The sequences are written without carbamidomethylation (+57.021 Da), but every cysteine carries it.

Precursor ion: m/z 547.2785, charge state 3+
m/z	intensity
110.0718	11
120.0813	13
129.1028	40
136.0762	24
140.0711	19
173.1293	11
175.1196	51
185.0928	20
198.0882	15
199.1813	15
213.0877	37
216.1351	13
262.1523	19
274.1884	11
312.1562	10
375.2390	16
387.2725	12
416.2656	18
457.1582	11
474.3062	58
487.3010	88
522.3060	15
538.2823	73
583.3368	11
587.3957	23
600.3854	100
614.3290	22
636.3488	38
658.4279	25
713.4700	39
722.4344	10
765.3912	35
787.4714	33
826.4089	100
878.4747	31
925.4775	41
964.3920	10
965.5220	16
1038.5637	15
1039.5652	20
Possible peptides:
* ETEDYSKQ(+0.98)ALSLVR (prob. 99%)
Mods: deamidation on Q8
Elemental formula: C70H114N18O27
Calculated monoisotopic mass: 1638.8101 Da
Mass error: +2.2 ppm
Intensity explained: 26%
From protein: Laminin subunit gamma-2 (LAMC2, Q13753)
Residues: 781-794
Organism: Homo sapiens
Residues whose order the peaks leave open: E1-D4, Y5-K7
Labelled peaks: 474.3062 [y4], 175.1196 [y1], 213.0877 [b2-H2O], 787.4714 [y7], 658.4279 [y6], 136.0762 [Imm-Y], 587.3957 [y5], 387.2725 [y3], 274.1884 [y2], 457.1582 [b4-H2O], 583.3368 [y10++], 964.3920 [b8-H2O]

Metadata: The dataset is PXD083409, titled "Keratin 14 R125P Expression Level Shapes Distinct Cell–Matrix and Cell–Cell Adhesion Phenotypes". Organism: Homo sapiens. Sample details: material: integrin adhesion complexes from keratinocytes; time: 72 h culture; extract: DTBP-crosslinked integrin adhesion complex isolation, in-gel trypsin digestion. Proteolysis was carried out with trypsin. The measurements were made on Q Exactive HF.